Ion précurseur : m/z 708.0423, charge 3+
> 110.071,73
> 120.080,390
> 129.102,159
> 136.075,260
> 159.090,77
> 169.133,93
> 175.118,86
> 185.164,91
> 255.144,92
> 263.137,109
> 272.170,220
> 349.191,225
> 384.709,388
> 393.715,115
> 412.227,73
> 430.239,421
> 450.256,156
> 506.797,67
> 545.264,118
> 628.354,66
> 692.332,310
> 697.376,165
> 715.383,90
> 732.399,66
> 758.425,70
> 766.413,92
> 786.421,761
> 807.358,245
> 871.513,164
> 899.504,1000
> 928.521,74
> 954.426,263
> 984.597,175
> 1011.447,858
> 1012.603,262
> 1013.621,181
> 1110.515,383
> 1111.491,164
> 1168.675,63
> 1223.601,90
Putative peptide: (+57.02)-RPFGISALIVGFDFDGTPR (0.65); or another sequence or form (0.35)
Ion assignments:
y1 175.118
y2 272.170
y4 430.239
y5 545.264
y6 692.332
y7 807.358
y8 954.426
y9 1011.447
y10 1110.515
y11 1223.601
b5 628.354
b6 715.383
b7 786.421
b7^2 393.715
b8 899.504
b8^2 450.256
b9^2 506.797
b11 1168.675
y2-NH3 255.144
y4-H2O 412.227
b6-H2O 697.376
b6-H2O^2 349.191
b7-H2O^2 384.709
a7 758.425
a8 871.513
imm(F) 120.080

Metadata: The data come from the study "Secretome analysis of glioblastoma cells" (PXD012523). Material from Homo sapiens was analysed. Sample conditions: strain: LN308 glioblastoma cell line; material: conditioned medium (secretome); medium: serum-free DMEM; extract: ethanol-precipitated proteins, tryptic digest. Digested with trypsin. The fragmentation method was HCD, and the measurements were made on Q Exactive.